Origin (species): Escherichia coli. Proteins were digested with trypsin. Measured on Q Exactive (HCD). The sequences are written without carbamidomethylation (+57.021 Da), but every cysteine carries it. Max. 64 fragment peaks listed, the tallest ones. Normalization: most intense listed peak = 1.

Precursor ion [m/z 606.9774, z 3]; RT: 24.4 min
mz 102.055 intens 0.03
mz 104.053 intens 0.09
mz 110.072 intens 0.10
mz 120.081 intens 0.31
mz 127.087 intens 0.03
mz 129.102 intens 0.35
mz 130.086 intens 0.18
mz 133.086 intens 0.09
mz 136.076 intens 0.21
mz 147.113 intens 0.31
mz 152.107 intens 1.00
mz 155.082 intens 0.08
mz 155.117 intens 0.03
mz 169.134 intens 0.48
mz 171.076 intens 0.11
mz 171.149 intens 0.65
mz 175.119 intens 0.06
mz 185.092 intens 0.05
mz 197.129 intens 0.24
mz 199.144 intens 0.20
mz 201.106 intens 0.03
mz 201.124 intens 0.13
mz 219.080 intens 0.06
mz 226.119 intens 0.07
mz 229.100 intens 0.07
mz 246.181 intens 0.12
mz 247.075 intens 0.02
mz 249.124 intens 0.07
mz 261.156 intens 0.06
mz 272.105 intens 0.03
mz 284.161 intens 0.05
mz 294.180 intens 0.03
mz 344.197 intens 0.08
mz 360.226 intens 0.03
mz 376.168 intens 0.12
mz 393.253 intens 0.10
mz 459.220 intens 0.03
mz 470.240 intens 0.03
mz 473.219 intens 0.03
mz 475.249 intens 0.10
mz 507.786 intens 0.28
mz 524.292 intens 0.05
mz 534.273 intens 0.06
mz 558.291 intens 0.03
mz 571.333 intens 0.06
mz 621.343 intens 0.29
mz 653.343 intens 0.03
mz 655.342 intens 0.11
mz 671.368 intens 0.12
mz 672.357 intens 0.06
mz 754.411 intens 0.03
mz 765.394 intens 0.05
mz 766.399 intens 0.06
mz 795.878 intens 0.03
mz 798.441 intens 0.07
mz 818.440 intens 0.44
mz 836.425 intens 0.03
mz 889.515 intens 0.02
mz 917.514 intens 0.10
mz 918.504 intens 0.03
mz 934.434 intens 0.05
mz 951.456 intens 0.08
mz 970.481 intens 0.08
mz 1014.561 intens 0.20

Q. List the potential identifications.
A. VVMTGPSK[Crotonyl]DNTPMFVK
Certainty: 0.99

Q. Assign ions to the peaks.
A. 104.053: immonium M; 120.081: immonium F; 129.102: y1-18; 130.086: y1-17; 147.113: y1; 171.149: a2; 197.129: y3(2+); 199.144: b2; 246.181: y2; 376.168: int. PMF; 393.253: y3; 470.240: b5-18; 524.292: y4; 621.343: y5; 934.434: y8-17; 951.456: y8

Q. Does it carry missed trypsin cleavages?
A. No missed sites.